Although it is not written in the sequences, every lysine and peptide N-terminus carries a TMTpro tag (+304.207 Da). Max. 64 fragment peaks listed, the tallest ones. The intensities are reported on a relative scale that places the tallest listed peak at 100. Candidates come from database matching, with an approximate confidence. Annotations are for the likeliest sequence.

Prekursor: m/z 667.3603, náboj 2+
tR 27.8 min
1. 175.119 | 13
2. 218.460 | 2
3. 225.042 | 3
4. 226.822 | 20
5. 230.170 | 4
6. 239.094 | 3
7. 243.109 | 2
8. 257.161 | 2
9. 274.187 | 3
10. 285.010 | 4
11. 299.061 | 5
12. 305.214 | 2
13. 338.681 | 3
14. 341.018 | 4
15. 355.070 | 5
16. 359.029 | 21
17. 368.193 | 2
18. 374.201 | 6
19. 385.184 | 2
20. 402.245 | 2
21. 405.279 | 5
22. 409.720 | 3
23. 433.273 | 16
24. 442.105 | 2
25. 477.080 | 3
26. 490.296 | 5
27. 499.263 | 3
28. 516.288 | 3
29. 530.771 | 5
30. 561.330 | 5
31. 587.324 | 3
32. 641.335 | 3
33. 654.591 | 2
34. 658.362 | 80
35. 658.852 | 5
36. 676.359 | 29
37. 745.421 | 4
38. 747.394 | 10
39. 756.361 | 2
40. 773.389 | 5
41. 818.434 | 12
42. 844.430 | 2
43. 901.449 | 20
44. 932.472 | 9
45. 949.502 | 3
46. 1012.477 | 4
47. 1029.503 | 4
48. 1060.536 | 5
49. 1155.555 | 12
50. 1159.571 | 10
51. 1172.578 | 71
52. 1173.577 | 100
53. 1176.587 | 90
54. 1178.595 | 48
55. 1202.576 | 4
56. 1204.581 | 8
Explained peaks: y1 +R (175.119); y2 +V (274.187); y3 +Q (402.245); y4 +N (516.288); y5 +A (587.324); y6 +A (658.362); y7 +D (773.389); y8 +A (844.430); y9 +G (901.449); b1 +Q (433.273); b2 +G (490.296); b3 +A (561.330); b4 +D (676.359); b5 +A (747.394); b6 +A (818.434); b7 +N (932.472); b8 +Q (1060.536); y2-NH3 (257.161); y4-NH3 (499.263); y6-NH3 (641.335); y7-NH3 (756.361); a1 (405.279); prec-NH3++ (658.852); AANQ internal (385.184); intact tag (305.214)
Possible sequences: {"QGADAANQVR": 0.99}
Formula: C48[13C]7H93N17[15N]2O19
Calculated mass: 1332.7071 Da
Precursor error: -0.8 ppm
Backbone bonds with an ion: 9 of 9
From protein: Putative methyltransferase (Bd1701, Q6MMD4)
Residues: 223-232
Stretches of unproven order: none

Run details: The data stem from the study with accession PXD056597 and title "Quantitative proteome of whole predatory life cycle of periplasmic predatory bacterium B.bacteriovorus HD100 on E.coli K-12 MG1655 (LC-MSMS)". The sample is from Bdellovibrio bacteriovorus HD100. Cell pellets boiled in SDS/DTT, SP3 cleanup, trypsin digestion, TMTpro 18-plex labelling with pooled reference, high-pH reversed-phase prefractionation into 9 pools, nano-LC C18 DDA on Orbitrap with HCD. enzyme=trypsin. Data were collected on Orbitrap Fusion Lumos.